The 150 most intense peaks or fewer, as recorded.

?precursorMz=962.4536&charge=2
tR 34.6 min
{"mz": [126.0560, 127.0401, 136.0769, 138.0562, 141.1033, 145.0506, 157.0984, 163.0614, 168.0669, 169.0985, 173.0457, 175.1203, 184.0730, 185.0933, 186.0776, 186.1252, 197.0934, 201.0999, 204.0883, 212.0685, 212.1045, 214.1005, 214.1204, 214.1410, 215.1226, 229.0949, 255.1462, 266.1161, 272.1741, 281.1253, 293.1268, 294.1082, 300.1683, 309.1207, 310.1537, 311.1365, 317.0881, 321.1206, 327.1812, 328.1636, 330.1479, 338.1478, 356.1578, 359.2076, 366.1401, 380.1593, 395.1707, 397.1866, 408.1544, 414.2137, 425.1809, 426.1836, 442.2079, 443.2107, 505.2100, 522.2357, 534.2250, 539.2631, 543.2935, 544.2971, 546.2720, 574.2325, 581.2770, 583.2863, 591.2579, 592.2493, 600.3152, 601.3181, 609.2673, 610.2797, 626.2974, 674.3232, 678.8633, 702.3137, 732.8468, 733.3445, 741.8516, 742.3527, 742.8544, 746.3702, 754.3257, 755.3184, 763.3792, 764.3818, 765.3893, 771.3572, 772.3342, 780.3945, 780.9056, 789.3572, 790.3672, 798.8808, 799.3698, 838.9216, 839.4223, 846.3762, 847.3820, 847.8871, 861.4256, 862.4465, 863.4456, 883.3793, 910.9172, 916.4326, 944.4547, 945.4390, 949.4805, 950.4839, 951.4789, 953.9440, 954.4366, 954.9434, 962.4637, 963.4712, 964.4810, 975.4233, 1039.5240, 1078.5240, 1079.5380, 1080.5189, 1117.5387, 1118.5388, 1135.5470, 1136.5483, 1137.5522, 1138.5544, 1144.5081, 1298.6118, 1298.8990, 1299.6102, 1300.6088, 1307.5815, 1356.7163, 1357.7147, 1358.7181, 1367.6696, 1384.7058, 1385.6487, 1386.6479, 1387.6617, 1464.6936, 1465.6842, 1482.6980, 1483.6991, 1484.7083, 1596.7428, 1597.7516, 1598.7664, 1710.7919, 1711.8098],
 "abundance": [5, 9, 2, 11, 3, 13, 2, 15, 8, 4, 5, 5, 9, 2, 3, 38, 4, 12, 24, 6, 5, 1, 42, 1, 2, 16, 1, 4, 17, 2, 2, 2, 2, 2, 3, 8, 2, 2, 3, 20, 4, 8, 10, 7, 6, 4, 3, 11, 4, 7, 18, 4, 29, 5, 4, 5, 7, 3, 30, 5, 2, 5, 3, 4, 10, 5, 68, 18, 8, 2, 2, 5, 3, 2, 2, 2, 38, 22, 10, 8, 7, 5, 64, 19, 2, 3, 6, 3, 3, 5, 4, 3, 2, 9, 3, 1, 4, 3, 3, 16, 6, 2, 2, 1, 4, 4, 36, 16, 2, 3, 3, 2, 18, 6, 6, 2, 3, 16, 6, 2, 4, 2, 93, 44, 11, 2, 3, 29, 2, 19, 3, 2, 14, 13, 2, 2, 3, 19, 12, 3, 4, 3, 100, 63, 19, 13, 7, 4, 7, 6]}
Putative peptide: NVNNPSYGESVYGPSSPR (confident, 99%)
Formula: C82H122N24O30
Cleavages seen: 15 of 17
From protein: Acetylcholinesterase collagenic tail peptide (COLQ, Q9Y215)
Protein positions: 298-315
Taxon: Homo sapiens
Interpreted peaks: 1482.6980: y14, 1135.5470: y11, 600.3152: y6, 763.3792: y7, 1483.6991: y14 M+1, 1136.5483: y11 M+1, 214.1204: b2, 186.1252: a2, 741.8516: y14²⁺, 949.4805: y9, 543.2935: y5, 442.2079: b4, 1298.6118: y12, 742.3527: y14²⁺ M+1, 328.1636: b3, 1385.6487: y13, 1299.6102: y12 M+1, 764.3818: y7 M+1, 1484.7083: y14 M+2, 601.3181: y6 M+1, 425.1809: b4-NH3, 272.1741: y2, 950.4839: y9 M+1, 229.0949: internal NN, 1078.5240: y10, 862.4465: y8, 1596.7428: y15, 201.0999: internal NN-CO, 1386.6479: y13 M+1, 1137.5522: y11 M+2, 742.8544: y14²⁺ M+2, 609.2673: b6-NH3, 311.1365: b3-NH3, 534.2250: internal PSYGE, 414.2137: a4, 1597.7516: y15 M+1, 359.2076: y3, 1710.7919: y16, 772.3342: b7-NH3, 1711.8098: y16 M+1, 863.4456: y8 M+1, 544.2971: y5 M+1, 175.1203: y1, 212.1045: internal NP, 522.2357: b5-NH3, 789.3572: b7, 443.2107: b4 M+1, 1464.6936: y14-H2O, 1117.5387: y11-H2O, 426.1836: b4-NH3 M+1, 847.3820: y16-NH3²⁺, 197.0934: b2-NH3, 1598.7664: y15 M+2, 583.2863: y6-NH3, 790.3672: b7 M+1, 1300.6088: y12 M+2, 953.9440: precursor-NH3²⁺, 798.8808: y15²⁺, 310.1537: b3-H2O, 1144.5081: b11-NH3, 1387.6617: y13 M+2, 539.2631: b5, 847.8871: y16-NH3²⁺ M+1, 732.8468: y14-H2O²⁺, 215.1226: b2 M+1, 1118.5388: y11-H2O M+1, 951.4789: y9 M+2, 733.3445: y14-H2O²⁺ M+1, 300.1683: a3, 185.0933: internal PS, 765.3893: y7 M+2, 1138.5544: y11 M+3, 626.2974: b6, 975.4233: b9, 157.0984: internal PS-CO, 136.0769: Y immonium, 846.3762: b8, 255.1462: y2-NH3

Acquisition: The sample under study is from Homo sapiens. The technique used to fragment the peptides was HCD.